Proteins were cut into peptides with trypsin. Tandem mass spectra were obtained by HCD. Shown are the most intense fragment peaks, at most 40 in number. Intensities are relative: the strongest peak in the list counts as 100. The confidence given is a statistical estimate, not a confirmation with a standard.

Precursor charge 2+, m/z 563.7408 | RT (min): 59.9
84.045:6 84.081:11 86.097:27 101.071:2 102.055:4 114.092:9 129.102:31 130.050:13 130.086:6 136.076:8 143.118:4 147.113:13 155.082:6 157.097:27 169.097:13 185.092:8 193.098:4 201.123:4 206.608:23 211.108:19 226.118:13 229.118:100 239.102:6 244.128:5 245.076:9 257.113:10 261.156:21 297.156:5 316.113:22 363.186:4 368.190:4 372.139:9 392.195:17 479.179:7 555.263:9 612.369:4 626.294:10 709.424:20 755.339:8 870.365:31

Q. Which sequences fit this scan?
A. (ac)-DVDEAYMNK
Match confidence: high

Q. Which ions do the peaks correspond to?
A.
- 84.045: immonium E-H2O
- 84.081: immonium K-NH3
- 102.055: immonium E
- 129.102: y1-H2O+
- 130.050: a1+
- 130.086: y1-NH3+
- 136.076: immonium Y
- 147.113: y1+
- 229.118: a2+
- 239.102: b2-H2O+
- 244.128: y2-NH3+
- 245.076: int DE
- 257.113: b2+
- 261.156: y2+
- 316.113: int DEA
- 372.139: b3+
- 392.195: y3+
- 479.179: int DEAY
- 555.263: y4+
- 626.294: y5+
- 755.339: y6+
- 870.365: y7+